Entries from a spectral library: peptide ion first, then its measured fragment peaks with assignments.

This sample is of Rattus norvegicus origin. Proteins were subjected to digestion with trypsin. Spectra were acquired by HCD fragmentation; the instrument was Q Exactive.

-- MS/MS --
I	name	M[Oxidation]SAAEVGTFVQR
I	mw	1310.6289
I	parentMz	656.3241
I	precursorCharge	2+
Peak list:
143.081 , 0.092 int AA
144.267 , 0.046
153.066 , 0.044
159.076 , 0.038 int SA
159.092 , 0.071
169.097 , 0.138
171.077 , 0.097 b2-CH4SO
175.119 , 0.208 y1
184.072 , 0.095
185.092 , 0.103
186.124 , 0.106
196.073 , 0.061
197.093 , 0.115
204.134 , 0.079
207.080 , 0.206 a2
212.102 , 0.106 int SAA-H2O
213.087 , 0.221
214.119 , 0.281
217.064 , 0.114 b2-H2O
223.535 , 0.058
224.103 , 0.064
230.114 , 0.090 int SAA
232.141 , 0.092
235.075 , 0.861 b2
242.113 , 0.143 b3-CH4SO
260.108 , 0.060
261.595 , 0.054
276.171 , 0.055
278.117 , 0.070 a3
286.150 , 0.074 y2-NH3
288.100 , 0.061 b3-H2O
300.803 , 0.193
303.176 , 0.095 y2
306.111 , 0.590 b3
313.152 , 0.074 b4-CH4SO
327.130 , 0.367
341.142 , 0.059
345.223 , 0.079
359.145 , 0.065
369.139 , 0.083
377.148 , 0.195 b4
398.204 , 0.177
402.244 , 0.080 y3
416.262 , 0.089
426.197 , 0.188
455.805 , 0.051
478.202 , 0.056
506.191 , 0.155 b5
523.213 , 0.081
545.301 , 0.115
549.316 , 0.092 y4
549.778 , 0.141
616.339 , 0.127
638.358 , 0.050
639.320 , 0.084
650.358 , 0.075 y5
673.362 , 1.000
676.326 , 0.052
707.383 , 0.943 y6
772.431 , 0.227
806.453 , 0.679 y7
886.471 , 0.296
917.496 , 0.058 y8-H2O
935.496 , 0.539 y8
1001.501 , 0.158
1006.532 , 0.803 y9
1012.467 , 0.081
1077.562 , 0.329 y10
1098.552 , 0.638
1164.587 , 0.129 y11
1174.595 , 0.083
1223.557 , 0.084
Conf.: 0.99

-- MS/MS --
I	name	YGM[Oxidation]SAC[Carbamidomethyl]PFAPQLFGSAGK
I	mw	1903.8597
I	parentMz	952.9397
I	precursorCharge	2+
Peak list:
147.113 , 0.031 y1
159.076 , 0.016 int SA
186.124 , 0.023 y2-H2O
188.038 , 0.025
204.135 , 0.093 y2
205.065 , 0.039 int GM[Oxidation]
220.109 , 0.019
221.092 , 0.065 b2
226.118 , 0.038 int PQ
235.074 , 0.055 int M[Oxidation]S
245.126 , 0.019 int PF
274.086 , 0.041 int GM[Oxidation]S-H2O
275.172 , 0.040 y3
284.173 , 0.027
292.095 , 0.051 int GM[Oxidation]S
292.129 , 0.025 int FGS
300.809 , 0.053
301.096 , 0.027 int SAC[Carbamidomethyl]-H2O
304.131 , 0.083 b3-CH4SO
306.111 , 0.034 int M[Oxidation]SA
316.128 , 0.021
316.165 , 0.042 int PFA
319.108 , 0.026 int SAC[Carbamidomethyl]
323.141 , 0.023
339.202 , 0.051 int PQL
345.122 , 0.055
361.150 , 0.096
362.203 , 0.054 y4
363.131 , 0.041 int GM[Oxidation]SA
368.127 , 0.130 b3
394.141 , 0.026
405.159 , 0.033 int C[Carbamidomethyl]PF
419.224 , 0.207 y5
437.147 , 0.054 b4-H2O
455.161 , 0.028 b4
462.199 , 0.038 b5-CH4SO
463.162 , 0.029
466.142 , 0.030 int M[Oxidation]SAC[Carbamidomethyl]
471.202 , 0.021
476.193 , 0.045 int AC[Carbamidomethyl]PF
480.188 , 0.021
481.173 , 0.068
486.268 , 0.038 int PQLF
498.202 , 0.074 a5
504.152 , 0.031
508.184 , 0.129 b5-H2O
521.177 , 0.057
526.196 , 0.096 b5
528.161 , 0.025
539.193 , 0.021
541.273 , 0.044 int PFAPQ
543.220 , 0.053
566.293 , 0.186 y6
577.317 , 0.022
604.216 , 0.026
622.227 , 0.112 b6-CH4SO
641.210 , 0.029
654.358 , 0.050 int PFAPQL
658.228 , 0.030 a6
668.215 , 0.075 b6-H2O
679.372 , 0.110 y7
683.354 , 0.030
686.222 , 0.085 b6
758.382 , 0.022
801.427 , 0.055
807.431 , 0.029 y8
886.479 , 0.032 y9-H2O
904.486 , 0.773 y9
916.493 , 0.026
930.357 , 0.026 b8
937.382 , 0.028 b9-CH4SO
961.466 , 0.021
975.526 , 0.253 y10
983.377 , 0.037 b9-H2O
984.339 , 0.020
998.521 , 0.021
1001.379 , 0.065 b9
1122.581 , 0.054 y11
1158.503 , 0.048
1201.655 , 0.035
1219.645 , 1.000 y12
1361.694 , 0.025
1362.638 , 0.056 y13-NH3
1379.679 , 0.334 y13
1450.698 , 0.058 y14
1537.738 , 0.086 y15
1611.736 , 0.020
1727.161 , 0.021
1762.625 , 0.020
Conf.: 0.99